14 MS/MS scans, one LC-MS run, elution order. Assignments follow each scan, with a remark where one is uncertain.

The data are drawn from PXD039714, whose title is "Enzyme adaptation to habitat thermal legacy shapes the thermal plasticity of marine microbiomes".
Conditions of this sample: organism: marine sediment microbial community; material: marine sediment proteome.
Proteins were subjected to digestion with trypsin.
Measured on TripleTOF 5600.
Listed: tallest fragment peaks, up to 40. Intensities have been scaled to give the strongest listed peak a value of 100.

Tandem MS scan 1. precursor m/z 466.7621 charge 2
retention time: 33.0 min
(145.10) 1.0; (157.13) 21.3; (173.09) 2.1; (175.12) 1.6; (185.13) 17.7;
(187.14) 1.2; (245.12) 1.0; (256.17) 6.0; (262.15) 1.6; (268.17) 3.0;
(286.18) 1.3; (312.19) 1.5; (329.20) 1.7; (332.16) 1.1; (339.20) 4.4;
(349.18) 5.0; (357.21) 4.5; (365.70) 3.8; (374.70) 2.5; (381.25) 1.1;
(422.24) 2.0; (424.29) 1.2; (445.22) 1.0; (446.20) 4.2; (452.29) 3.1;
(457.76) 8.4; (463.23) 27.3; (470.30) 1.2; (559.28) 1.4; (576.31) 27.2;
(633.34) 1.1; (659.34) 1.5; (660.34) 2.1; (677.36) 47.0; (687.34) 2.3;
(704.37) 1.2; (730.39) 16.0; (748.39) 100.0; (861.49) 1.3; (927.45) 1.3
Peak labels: 748.39 y7; 677.36 y6; 463.23 y4; 576.31 y5; 157.13 a2; 185.13 b2; 730.39 y7-H2O; 457.76 parent-H2O++; 256.17 b3; 349.18 y3; 357.21 b4; 339.20 b4-H2O; 446.20 y4-NH3; 365.70 y7-H2O++; 452.29 b5-H2O; 268.17 internal LAT-H2O; 374.70 y7++; 173.09 internal AT; 660.34 y6-NH3; 422.24 y8-H2O++; 175.12 y1; 262.15 y2; 659.34 y6-H2O; 559.28 y5-NH3; 861.49 y8; 286.18 internal LAT; 470.30 b5; 332.16 y3-NH3; 245.12 y2-NH3; 445.22 y4-H2O; 145.10 internal AT-CO
Interpretation: ALATINSSR - 99%
Chemical formula: C38H69N13O14; Backbone bonds with an ion: 8 of 8; Neutral mass: 931.510 Da; Order taken from the database: none

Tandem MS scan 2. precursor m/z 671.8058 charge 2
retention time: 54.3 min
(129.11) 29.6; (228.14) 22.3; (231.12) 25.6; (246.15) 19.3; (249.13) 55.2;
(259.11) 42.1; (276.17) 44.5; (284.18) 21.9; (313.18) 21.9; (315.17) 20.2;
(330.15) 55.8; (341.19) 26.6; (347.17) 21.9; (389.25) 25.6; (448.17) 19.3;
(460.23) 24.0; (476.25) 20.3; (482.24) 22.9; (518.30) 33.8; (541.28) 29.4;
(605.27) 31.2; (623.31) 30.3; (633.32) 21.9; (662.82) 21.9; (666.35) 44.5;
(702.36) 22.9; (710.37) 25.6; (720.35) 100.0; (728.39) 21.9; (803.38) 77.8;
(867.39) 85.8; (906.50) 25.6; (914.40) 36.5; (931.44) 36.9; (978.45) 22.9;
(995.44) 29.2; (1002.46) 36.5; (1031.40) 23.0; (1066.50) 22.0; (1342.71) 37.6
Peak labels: 720.35 y6; 867.39 y7; 803.38 y7-CH4SO; 330.15 b3-H2O; 249.13 a2; 276.17 y2; 259.11 b2-H2O; 518.30 y4; 995.44 y8; 389.25 y3; 1066.50 y9; 347.17 internal FAQ; 633.32 y5
Interpretation: EFAQM[Oxidation]SDELTR - 75%; EFAQM[Oxidation]SDEITR - 10%
These differ only by I and L, which have the same mass.
Neutral mass: 1341.597 Da

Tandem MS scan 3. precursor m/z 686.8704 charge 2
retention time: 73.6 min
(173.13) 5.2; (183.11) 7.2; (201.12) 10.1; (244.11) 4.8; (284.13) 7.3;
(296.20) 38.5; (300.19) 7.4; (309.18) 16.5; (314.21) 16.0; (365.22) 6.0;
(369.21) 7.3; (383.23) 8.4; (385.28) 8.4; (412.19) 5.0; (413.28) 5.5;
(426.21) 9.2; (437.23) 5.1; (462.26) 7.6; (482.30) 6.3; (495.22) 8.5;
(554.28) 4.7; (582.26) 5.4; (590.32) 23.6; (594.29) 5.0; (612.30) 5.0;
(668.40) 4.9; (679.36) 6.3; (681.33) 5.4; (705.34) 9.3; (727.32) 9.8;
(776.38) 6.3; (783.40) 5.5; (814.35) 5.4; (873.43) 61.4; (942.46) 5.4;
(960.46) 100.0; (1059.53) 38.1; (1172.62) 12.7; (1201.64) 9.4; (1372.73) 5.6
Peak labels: 960.46 y10; 873.43 y9; 296.20 b3-H2O; 1059.53 y11; 590.32 y6; 314.21 b3; 1172.62 y12; 201.12 b2; 705.34 y7; 385.28 a4; 462.26 y4; 300.19 internal IVS; 183.11 b2-H2O; 482.30 b5-H2O; 776.38 y8; 1372.73 parent; 413.28 b4; 942.46 y10-H2O; 173.13 a2; 437.23 y9++; 668.40 b7
Interpretation: VTIVSPADGATVDK - 99%
Chemical formula: C59H101N15O22; Backbone bonds with an ion: 8 of 13; Neutral mass: 1371.726 Da; Order taken from the database: V1-T2, G9-A10, T11-K14

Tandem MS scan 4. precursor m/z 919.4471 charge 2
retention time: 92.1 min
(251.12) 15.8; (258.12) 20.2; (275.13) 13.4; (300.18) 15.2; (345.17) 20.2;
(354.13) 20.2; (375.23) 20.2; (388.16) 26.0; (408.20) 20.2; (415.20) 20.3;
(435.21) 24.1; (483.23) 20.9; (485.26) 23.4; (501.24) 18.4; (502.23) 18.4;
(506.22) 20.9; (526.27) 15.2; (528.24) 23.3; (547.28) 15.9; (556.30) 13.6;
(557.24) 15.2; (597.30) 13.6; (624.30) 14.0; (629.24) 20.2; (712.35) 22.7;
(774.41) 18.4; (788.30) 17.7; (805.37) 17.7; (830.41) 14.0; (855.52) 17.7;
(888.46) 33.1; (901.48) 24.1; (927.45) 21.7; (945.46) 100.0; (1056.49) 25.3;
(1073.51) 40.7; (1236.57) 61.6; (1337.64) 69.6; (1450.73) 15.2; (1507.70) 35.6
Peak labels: 945.46 y9; 1337.64 y12; 1236.57 y11; 1073.51 y10; 1507.70 y14; 388.16 b4; 1056.49 y10-NH3; 927.45 y9-H2O; 483.23 b5-H2O; 375.23 y3; 501.24 b5; 1450.73 y13
Interpretation: AMQGLTYQGPTGEESIR - 90%
Chemical formula: C77H124N22O28S; Backbone bonds with an ion: 7 of 16; Neutral mass: 1836.880 Da; Order taken from the database: A1-Q3, G9-E14, S15-R17

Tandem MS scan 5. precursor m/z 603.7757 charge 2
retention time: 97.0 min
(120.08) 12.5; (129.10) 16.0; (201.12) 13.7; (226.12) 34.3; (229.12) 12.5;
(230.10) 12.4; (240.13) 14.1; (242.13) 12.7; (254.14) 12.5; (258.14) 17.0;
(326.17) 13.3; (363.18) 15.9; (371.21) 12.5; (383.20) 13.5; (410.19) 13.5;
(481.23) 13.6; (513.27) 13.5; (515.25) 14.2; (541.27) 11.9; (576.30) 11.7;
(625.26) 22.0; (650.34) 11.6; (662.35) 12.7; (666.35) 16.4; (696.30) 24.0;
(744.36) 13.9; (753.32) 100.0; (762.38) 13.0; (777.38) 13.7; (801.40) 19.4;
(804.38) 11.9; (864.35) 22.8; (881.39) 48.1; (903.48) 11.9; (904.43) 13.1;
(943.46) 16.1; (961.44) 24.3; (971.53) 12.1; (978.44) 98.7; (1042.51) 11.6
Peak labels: 753.32 y7; 978.44 y9; 881.39 y8; 226.12 internal PQ; 696.30 y6; 864.35 y8-NH3; 625.26 y5; 363.18 y3; 201.12 a2; 326.17 b3; 229.12 b2
Interpretation: IDPQGAC[+45.9877]IGMR - 90%
Neutral mass: 1205.537 Da

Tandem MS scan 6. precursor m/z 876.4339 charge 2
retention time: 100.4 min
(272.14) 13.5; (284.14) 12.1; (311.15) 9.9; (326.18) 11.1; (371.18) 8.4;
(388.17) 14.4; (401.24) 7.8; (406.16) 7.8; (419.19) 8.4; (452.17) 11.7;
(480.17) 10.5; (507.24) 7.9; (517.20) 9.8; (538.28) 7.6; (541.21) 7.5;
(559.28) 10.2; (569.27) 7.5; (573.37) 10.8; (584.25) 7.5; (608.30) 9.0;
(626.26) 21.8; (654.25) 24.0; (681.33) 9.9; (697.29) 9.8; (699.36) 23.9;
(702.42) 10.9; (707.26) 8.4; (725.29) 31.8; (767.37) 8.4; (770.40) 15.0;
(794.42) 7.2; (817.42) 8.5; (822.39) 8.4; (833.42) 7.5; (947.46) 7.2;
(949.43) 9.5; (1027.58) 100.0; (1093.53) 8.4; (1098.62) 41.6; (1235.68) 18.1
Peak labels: 1027.58 y9; 1098.62 y10; 725.29 b7; 654.25 b6; 1235.68 y11; 702.42 y6; 573.37 y5
Interpretation: SDGQEHAPLDETAILR - 90%
Chemical formula: C73H118N22O28; Backbone bonds with an ion: 5 of 15; Neutral mass: 1750.853 Da; Order taken from the database: S1-E5, P8-D10, T12-R16

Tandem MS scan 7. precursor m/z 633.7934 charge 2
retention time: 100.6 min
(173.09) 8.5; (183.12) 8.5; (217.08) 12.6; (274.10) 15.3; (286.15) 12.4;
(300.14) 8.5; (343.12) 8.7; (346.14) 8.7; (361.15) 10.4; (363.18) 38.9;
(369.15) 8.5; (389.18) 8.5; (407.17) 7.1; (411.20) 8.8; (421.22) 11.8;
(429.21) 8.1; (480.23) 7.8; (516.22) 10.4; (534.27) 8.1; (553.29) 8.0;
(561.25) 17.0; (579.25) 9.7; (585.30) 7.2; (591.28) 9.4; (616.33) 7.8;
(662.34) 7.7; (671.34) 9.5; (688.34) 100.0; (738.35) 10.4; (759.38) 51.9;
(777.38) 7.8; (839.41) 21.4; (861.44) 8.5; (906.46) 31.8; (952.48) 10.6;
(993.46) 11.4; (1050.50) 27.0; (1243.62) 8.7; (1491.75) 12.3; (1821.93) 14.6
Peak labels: 688.34 y6; 759.38 y7; 363.18 y3; 906.46 y8; 1050.50 y10; 274.10 b3; 217.08 b2; 343.12 b4-H2O
Interpretation: TDGSFAPLDMGR - 99%
Chemical formula: C53H83N15O19S; Backbone bonds with an ion: 6 of 11; Neutral mass: 1265.572 Da; Order taken from the database: T1-D2, P7-D9, M10-R12

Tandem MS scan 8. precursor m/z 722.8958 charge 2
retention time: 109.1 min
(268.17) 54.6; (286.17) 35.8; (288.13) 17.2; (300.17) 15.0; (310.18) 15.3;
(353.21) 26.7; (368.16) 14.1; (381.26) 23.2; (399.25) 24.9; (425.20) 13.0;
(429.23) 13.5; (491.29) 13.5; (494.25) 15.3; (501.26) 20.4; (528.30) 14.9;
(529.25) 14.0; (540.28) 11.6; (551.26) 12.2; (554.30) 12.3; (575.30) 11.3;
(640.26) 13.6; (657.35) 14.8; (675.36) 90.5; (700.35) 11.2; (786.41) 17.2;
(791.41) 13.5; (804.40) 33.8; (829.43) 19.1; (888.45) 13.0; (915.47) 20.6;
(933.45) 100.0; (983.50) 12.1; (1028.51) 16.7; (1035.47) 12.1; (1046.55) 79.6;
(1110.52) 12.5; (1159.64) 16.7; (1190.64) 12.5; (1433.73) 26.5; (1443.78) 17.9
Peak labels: 933.45 y9; 675.36 y7; 1046.55 y10; 268.17 b3-H2O; 286.17 b3; 804.40 y8; 399.25 b4; 381.26 b4-H2O; 786.41 y8-H2O; 1028.51 y10-H2O; 1159.64 y11; 657.35 y7-H2O; 491.29 y5
Interpretation: ALTLIEEPSSGSLK - 90%
Chemical formula: C63H109N15O23; Backbone bonds with an ion: 6 of 13; Neutral mass: 1443.777 Da; Order taken from the database: A1-T3, P8-S9, S10-K14

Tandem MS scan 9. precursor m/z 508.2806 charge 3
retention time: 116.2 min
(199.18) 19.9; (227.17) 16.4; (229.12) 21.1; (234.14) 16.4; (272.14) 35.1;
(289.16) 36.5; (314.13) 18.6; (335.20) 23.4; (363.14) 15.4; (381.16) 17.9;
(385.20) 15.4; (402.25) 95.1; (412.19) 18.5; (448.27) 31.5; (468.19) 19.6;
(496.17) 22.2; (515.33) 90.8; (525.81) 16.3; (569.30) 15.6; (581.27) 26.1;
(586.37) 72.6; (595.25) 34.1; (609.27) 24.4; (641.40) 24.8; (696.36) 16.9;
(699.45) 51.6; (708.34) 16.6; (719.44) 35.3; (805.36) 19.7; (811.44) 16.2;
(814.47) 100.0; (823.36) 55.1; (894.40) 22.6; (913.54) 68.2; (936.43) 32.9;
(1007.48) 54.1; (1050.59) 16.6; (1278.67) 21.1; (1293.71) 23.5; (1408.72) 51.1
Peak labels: 719.44 y7; 448.27 y4; 335.20 y3; 1278.67 y12-H2O; 199.18 a2; 696.36 y13-H2O++; 227.17 b2; 234.14 y2
Interpretation: LLPESYTGTLITSK - 90%
Chemical formula: C69H115N15O23; Backbone bonds with an ion: 5 of 13; Neutral mass: 1521.820 Da; Order taken from the database: P3-T7, G8-L10, S13-K14
Likely interfering peptide: LDDQHVDLALLNR/3 at m/z 507.94, with 289.16 y2; 402.25 y3; 515.33 y4; 699.45 y6; 814.47 y7; 913.54 y8; 936.43 b8; 1408.72 y12

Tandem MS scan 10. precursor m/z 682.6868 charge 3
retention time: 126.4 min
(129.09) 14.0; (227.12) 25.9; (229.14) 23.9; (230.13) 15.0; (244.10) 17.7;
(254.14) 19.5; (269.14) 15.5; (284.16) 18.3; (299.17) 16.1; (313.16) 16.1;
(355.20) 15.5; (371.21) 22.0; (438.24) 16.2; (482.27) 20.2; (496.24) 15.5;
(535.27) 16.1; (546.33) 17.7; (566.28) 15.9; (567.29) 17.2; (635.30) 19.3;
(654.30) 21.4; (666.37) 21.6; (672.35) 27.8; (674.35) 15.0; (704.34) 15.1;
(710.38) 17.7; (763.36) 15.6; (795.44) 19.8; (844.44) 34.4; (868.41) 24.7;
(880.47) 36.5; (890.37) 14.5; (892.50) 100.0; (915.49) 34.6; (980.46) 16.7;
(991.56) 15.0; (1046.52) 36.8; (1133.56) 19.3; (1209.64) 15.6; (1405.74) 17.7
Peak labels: 892.50 y8; 880.47 y17++; 795.44 y7; 1405.74 y13; 438.24 y8-NH3++; 1209.64 y11; 991.56 y9
Interpretation: ASQPEGAPVSMVPEALAVHR - 90%
Chemical formula: C88H144N26O28S; Backbone bonds with an ion: 6 of 19; Neutral mass: 2045.039 Da; Order taken from the database: A1-Q3, P4-A7, P8-V9, S10-M11, E14-R20

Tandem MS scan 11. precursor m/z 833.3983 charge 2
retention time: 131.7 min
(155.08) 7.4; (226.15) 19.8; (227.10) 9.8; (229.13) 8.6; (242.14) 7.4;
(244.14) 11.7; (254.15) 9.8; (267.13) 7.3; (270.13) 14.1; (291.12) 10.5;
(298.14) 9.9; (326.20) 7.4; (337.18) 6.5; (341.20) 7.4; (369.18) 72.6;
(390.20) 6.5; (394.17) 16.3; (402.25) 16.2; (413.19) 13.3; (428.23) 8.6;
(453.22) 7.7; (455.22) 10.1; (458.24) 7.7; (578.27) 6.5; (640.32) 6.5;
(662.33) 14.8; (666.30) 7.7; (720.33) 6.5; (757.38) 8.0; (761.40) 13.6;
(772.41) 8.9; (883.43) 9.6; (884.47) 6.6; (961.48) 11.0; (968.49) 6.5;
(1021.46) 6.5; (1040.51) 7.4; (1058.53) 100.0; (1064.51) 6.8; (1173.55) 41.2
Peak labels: 1058.53 y10; 369.18 internal PGVD; 1173.55 y11; 394.17 b4; 402.25 y4; 662.33 y6; 761.40 y7; 961.48 y9; 298.14 internal PEA; 227.10 internal PE; 254.15 internal PGV; 229.13 y2-NH3; 1040.51 y10-H2O
Interpretation: [Gln->pyro-Glu]-QQPGVDPEAVMEGVAR - 90%
Chemical formula: C70H112N20O25S; Backbone bonds with an ion: 7 of 15; Neutral mass: 1664.782 Da; Order taken from the database: Q1-G4, E8-A9, M11-E12, G13-R16

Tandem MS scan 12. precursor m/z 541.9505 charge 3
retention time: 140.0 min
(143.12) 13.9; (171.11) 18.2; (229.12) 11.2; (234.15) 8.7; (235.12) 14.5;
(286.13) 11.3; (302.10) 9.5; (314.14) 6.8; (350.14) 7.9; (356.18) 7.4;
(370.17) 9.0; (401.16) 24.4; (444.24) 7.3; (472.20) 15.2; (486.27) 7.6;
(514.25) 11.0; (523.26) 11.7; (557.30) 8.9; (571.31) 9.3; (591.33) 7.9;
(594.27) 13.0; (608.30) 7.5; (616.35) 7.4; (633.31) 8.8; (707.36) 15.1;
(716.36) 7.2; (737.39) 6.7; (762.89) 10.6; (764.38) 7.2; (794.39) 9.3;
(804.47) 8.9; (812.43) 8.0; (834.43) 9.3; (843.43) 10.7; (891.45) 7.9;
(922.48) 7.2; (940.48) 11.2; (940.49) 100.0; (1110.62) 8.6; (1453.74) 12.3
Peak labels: 940.49 y8; 401.16 b4; 171.11 b2; 707.36 internal PHDLML; 143.12 a2; 594.27 internal PHDLM; 1453.74 y13; 229.12 internal DL; 514.25 b5; 843.43 y7; 762.89 y14++; 302.10 internal ADD; 234.15 y2; 812.43 parent++; 350.14 internal PHD; 922.48 y8-H2O
Interpretation: VADDLGIPHDLMLSK - 99%
Chemical formula: C71H118N18O23S; Backbone bonds with an ion: 7 of 14; Neutral mass: 1622.830 Da; Order taken from the database: G6-I7, H9-L13, S14-K15

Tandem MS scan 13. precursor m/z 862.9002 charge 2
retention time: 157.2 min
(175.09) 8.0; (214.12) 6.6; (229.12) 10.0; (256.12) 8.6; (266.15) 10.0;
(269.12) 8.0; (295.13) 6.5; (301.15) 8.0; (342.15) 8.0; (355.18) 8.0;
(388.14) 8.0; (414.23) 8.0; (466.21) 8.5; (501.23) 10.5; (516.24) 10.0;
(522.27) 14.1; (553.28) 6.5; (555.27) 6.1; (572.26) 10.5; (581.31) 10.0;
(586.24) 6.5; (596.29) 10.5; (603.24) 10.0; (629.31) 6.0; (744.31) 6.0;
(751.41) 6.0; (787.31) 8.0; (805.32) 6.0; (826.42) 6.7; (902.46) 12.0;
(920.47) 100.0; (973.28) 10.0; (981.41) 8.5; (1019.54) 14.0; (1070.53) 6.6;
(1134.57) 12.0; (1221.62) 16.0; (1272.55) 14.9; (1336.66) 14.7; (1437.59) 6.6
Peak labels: 920.47 y8; 1221.62 y11; 1336.66 y12; 522.27 y4; 1019.54 y9; 902.46 y8-H2O; 1134.57 y10; 175.09 a2; 787.31 b7-H2O; 805.32 b7
Interpretation: AMWDSDVPTLSEFAR - 90%
Chemical formula: C76H113N19O25S; Backbone bonds with an ion: 6 of 14; Neutral mass: 1723.786 Da; Order taken from the database: A1-W3, P8-S11, E12-R15

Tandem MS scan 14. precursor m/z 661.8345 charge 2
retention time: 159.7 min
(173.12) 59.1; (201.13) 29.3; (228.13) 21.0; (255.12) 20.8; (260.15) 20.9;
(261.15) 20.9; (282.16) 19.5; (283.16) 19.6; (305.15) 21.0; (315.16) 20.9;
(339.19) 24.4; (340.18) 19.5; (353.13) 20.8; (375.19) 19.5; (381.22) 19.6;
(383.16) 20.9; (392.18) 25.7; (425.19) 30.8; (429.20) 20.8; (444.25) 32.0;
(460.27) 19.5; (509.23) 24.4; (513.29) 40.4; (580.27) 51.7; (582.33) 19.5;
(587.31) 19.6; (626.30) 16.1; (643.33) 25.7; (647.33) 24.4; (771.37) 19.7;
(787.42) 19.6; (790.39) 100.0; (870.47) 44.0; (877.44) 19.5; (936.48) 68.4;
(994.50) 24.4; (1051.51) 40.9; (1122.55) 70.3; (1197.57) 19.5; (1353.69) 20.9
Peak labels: 790.39 y8; 1122.55 y12; 580.27 y6; 1051.51 y11; 201.13 b2; 509.23 y5; 994.50 y10; 353.13 y3
Interpretation: SIAGGFPLAGVC[+45.9877]GK - 90%
Neutral mass: 1321.654 Da